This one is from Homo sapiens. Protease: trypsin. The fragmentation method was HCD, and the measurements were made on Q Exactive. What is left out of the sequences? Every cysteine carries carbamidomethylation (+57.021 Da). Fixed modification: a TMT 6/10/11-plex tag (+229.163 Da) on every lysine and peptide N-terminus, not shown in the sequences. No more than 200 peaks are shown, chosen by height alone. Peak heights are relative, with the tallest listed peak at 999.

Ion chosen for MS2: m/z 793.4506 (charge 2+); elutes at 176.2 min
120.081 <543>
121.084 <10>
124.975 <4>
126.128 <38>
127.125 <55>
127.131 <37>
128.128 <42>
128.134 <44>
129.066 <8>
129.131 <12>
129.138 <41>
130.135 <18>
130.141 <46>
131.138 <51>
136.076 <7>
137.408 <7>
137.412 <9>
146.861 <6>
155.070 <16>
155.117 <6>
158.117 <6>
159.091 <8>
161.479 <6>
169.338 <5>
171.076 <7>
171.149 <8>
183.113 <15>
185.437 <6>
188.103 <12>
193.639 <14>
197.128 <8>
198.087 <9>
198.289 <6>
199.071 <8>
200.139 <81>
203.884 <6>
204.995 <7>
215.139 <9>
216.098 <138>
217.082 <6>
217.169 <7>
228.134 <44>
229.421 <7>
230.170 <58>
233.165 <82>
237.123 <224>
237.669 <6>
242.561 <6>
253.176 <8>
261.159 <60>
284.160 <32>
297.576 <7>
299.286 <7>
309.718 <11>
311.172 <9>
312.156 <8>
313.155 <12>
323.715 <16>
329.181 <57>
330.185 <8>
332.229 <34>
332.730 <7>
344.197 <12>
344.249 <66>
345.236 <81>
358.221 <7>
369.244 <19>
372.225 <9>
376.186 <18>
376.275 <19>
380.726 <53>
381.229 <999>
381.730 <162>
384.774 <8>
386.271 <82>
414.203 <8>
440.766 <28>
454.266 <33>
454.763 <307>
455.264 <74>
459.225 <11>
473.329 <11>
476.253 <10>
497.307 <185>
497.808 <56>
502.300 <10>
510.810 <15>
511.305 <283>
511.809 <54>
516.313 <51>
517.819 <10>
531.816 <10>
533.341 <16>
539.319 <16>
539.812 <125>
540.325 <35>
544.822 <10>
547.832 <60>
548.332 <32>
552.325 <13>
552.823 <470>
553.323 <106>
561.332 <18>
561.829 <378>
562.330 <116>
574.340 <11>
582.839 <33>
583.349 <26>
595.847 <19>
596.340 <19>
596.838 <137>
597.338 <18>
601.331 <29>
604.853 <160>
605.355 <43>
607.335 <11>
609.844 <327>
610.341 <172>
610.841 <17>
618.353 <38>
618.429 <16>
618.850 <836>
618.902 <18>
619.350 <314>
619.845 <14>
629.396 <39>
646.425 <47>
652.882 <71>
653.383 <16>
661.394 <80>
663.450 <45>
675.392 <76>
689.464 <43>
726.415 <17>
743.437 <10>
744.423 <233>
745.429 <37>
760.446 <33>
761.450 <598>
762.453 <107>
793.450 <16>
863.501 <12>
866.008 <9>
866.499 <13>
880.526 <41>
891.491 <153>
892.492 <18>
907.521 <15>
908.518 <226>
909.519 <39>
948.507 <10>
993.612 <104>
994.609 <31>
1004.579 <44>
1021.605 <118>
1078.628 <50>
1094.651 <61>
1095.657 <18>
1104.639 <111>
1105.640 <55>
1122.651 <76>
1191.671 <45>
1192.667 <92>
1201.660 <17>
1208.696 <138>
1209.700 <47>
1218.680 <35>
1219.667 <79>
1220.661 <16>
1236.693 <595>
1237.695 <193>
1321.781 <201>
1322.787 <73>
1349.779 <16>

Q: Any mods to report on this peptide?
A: No, none.

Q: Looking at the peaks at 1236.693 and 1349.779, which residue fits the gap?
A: The peaks are 113.086 apart, matching leucine or isoleucine (L/I) with residue mass 113.084.

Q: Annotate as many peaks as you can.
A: 618.850 b8^2; 761.450 b4; 1236.693 b8; 120.081 imm F; 552.823 b7-H2O^2; 561.829 b7^2; 609.844 b8-H2O^2; 619.350 b8^2 iso1; 454.763 b5^2; 511.305 b6^2; 744.423 b4-NH3; 908.518 b5; 237.123 y2; 1321.781 a9; 1237.695 b8 iso1; 610.341 b8-H2O^2 iso1; 891.491 b5-NH3; 216.098 internal-TN; 1208.696 a8; 1021.605 b6; 562.330 b7^2 iso1; 1104.639 b7-H2O; 762.453 b4 iso1; 553.323 b7-H2O^2 iso1; 993.612 a6; 233.165 internal-FL-CO; 386.271 b1; 200.139 internal-NI-CO; 1219.667 b8-NH3; 1122.651 b7; 675.392 b9^2; 455.264 b5^2 iso1; 1322.787 a9 iso1; 1094.651 a7; 261.159 internal-FL; 230.170 whole tag; 329.181 internal-ITN; 127.125 reporter ion; 1105.640 b7-H2O iso1; 511.809 b6^2 iso1; 131.138 reporter ion; 516.313 b2-NH3; 646.425 b3; 1209.700 a8 iso1; 130.141 reporter ion; 128.134 reporter ion; 228.134 internal-NI; 1004.579 b6-NH3; 128.128 reporter ion; 880.526 a5; 129.138 reporter ion; 909.519 b5 iso1; 629.396 b3-NH3; 126.128 reporter ion; 745.429 b4-NH3 iso1; 127.131 reporter ion; 1218.680 b8-H2O; 994.609 a6 iso1; 892.492 b5-NH3 iso1; 1095.657 a7 iso1; 130.135 reporter ion; 376.186 internal-FLD; 610.841 b8-H2O^2 iso2; 793.450 parent^2; 1220.661 b8-NH3 iso1; 618.429 a3; 533.341 b2; 1349.779 b9; 188.103 internal-TN-CO; 129.131 reporter ion; 743.437 b4-H2O; 121.084 imm F iso1; 502.300 b6-H2O^2; 476.253 internal-FITN; 198.087 internal-TN-H2O; 311.172 internal-ITN-H2O; 215.139 internal-IT; 330.185 internal-ITN iso1; 197.128 internal-IT-H2O

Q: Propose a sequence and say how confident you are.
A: RFLDFITNIFA
Assignment confidence: 99%

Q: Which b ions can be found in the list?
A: b1, b2, b3, b4, b5, b6, b7, b8 and b9.

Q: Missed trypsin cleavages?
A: 1, after R1.